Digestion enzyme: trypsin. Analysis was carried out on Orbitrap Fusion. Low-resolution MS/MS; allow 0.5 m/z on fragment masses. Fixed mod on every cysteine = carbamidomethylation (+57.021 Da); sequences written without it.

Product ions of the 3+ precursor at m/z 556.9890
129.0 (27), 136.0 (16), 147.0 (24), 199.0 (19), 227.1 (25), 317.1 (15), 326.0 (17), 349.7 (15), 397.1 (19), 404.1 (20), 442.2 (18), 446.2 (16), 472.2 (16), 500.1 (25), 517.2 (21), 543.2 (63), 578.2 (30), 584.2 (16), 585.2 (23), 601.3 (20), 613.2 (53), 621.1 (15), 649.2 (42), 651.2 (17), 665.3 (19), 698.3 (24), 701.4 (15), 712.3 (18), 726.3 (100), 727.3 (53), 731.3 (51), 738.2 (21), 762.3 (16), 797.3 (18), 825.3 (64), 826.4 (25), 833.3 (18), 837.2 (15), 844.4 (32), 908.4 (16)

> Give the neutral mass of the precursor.
M = (m/z − 1.00728) × 3 = 1667.945 Da.

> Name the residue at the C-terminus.
K = lysine.

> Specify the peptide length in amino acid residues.
The peptide is 15 residues long.

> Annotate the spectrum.
y1 +K: 147.0
y3 +VA: 317.1
y4 +E: 446.2
y5 +P: 543.2
y7 +ST: 731.3
y8 +L: 844.4
b4: 500.1
b5 +I: 613.2
b7 +IV: 825.3
b14²⁺: 762.3
y1-H2O: 129.0
a6: 698.3
y9²⁺ or a4: 472.2
y11²⁺ or a5: 585.2
b6 or b13²⁺: 726.3
b7 M+1: 826.4

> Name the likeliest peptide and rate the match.
IDRDIIVLSTPEVAK, probability 0.99